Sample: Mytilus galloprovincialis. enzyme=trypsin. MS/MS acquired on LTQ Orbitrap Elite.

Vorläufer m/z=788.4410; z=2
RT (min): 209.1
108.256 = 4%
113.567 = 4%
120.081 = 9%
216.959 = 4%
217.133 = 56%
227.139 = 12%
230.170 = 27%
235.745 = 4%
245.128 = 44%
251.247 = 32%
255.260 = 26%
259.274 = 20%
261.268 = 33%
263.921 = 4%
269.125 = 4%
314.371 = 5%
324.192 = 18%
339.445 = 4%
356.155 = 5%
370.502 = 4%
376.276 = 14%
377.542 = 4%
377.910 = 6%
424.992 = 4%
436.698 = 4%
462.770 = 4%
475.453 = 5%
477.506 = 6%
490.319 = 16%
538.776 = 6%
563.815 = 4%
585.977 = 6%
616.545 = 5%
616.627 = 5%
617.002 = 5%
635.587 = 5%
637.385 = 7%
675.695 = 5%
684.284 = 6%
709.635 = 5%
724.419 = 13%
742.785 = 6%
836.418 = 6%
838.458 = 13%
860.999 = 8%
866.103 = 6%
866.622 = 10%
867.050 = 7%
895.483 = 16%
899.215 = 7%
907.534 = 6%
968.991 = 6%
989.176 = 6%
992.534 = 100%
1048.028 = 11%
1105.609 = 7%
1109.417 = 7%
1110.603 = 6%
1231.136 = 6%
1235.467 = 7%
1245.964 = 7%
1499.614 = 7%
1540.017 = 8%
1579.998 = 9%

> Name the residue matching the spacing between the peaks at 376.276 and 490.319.
The separation is 114.043, consistent with asparagine (N) at residue mass 114.043.

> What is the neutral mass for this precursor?
Neutral mass: 1574.867 Da; formula: (m/z − 1.00728) × 2.

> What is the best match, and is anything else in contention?
[+42.0106]-ALPFLPGNSFNK[+229.1629] (confidence 0.99)

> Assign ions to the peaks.
m/z 120.081: imm F
m/z 227.139: b2
m/z 230.170: whole tag
m/z 269.125: int PGN
m/z 324.192: b3
m/z 356.155: int PGNS
m/z 376.276: y1
m/z 490.319: y2
m/z 637.385: y3
m/z 724.419: y4
m/z 838.458: y5
m/z 895.483: y6
m/z 992.534: y7
m/z 1105.609: y8

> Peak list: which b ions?
b2 and b3.